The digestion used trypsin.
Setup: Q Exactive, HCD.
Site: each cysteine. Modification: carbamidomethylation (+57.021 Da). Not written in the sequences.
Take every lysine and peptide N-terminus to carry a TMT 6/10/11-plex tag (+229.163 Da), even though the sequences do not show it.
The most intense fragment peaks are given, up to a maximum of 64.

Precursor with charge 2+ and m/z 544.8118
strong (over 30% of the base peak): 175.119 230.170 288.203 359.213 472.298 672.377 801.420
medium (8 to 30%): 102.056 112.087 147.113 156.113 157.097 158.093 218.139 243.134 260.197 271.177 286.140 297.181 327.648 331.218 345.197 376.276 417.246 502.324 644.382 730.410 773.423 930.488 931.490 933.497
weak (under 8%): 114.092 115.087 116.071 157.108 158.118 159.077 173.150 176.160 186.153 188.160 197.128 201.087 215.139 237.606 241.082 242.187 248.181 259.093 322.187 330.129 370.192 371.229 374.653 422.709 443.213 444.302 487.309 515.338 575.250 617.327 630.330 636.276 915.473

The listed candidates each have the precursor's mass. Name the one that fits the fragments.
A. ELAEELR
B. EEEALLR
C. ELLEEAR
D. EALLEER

(A)
A count of matched b and y ions gives 9 for A, 5 for B, 5 for C and 3 for D.

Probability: 95%
Identified fragments: 102.056 is immonium E, 112.087 is immonium R-NH3, 157.108 is y1-H2O+, 158.093 is y1-NH3+, 175.119 is y1+, 201.087 is int AE, 215.139 is int EL-CO, 230.170 is intact tag, 241.082 is int EE-H2O, 243.134 is int EL, 259.093 is int EE, 271.177 is y2-NH3+, 288.203 is y2+, 330.129 is int AEE, 331.218 is a1+, 359.213 is b1+, 417.246 is y3+, 443.213 is int LAEE, 444.302 is a2+, 472.298 is b2+, 515.338 is a3+, 617.327 is y5+, 644.382 is a4+, 672.377 is b4+, 730.410 is y6+, 773.423 is a5+, 801.420 is b5+